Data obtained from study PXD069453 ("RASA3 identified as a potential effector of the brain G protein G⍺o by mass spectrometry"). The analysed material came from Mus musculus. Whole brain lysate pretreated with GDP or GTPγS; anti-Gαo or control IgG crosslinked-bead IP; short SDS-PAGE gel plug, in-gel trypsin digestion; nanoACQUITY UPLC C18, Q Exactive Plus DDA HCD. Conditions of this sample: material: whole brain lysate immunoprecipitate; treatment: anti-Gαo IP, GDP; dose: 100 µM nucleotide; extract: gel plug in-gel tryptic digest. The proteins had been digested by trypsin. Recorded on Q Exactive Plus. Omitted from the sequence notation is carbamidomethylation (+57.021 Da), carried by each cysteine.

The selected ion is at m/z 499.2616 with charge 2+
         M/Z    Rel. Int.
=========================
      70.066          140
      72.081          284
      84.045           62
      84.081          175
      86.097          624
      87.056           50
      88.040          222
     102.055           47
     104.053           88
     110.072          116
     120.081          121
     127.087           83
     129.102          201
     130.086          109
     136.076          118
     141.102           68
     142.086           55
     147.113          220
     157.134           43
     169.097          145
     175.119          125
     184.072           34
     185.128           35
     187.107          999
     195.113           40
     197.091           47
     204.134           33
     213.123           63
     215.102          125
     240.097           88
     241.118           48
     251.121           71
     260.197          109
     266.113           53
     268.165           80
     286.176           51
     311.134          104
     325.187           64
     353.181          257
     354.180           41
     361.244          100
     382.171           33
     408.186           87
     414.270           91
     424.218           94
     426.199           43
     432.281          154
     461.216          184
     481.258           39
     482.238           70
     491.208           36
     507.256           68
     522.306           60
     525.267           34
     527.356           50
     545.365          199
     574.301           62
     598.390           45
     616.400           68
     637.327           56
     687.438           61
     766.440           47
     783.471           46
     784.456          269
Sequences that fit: {"[Gln->pyro-Glu]-QQLAIGPCK": "very high"}
PTMs: cyclisation to pyroglutamate on the N-terminus
Molecular formula: C43H72N12O13S
Theoretical neutral mass: 996.5063 Da
Precursor mass error: +2.4 ppm
Share of listed intensity explained: 32%
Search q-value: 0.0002
From protein: Arf-GAP with GTPase, ANK repeat and PH domain-containing protein 3 (Agap3, Q8VHH5)
Neutral mass: 996.509 Da
Annotation: immonium P (70.066); a1 (84.045); immonium K-NH3 (84.081); immonium L/I (86.097); y1-H2O (129.102); y1-NH3 (130.086); y1 (147.113); b2 (240.097); internal IGP (268.165); a3 (325.187); b3 (353.181); b4 (424.218); y4 (461.216); y5 (574.301)